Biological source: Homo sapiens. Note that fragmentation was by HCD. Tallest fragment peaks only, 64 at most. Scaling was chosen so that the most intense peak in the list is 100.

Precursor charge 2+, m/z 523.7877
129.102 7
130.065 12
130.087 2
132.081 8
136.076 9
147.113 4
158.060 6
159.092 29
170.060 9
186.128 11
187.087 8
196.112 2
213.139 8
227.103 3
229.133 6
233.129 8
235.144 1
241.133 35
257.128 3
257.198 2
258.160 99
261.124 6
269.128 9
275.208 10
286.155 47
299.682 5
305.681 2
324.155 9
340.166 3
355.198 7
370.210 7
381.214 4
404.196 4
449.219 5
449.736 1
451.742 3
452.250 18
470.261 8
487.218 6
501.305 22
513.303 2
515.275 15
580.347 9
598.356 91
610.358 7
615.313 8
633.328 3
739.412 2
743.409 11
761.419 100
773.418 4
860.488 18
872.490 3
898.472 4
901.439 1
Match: WVYPPEKK - firm, 99%
Formula: C52H75N11O12
Calculated monoisotopic mass: 1045.5597 Da
Mass error: +1.1 ppm
Protein match: Hemopexin (HPX, P02790)
Taxon: Homo sapiens
Precursor neutral mass: 1045.561 Da
Peak assignments: y1-H2O 129.102, y1-NH3 130.087, imm Y 136.076, y1 147.113, imm W 159.092, internal PE 227.103, internal YP-CO 233.129, y2-H2O 257.198, a2 258.160, internal YP 261.124, y2 275.208, b2 286.155, y5^2 299.682, internal PPE 324.155, internal PEK 355.198, y6^2 381.214, b3 449.219, internal PPEK 452.250, internal YPPE 487.218, y4 501.305, prec-NH3^2 515.275, y5-H2O 580.347, y5 598.356, y6-H2O 743.409, y6 761.419, y7 860.488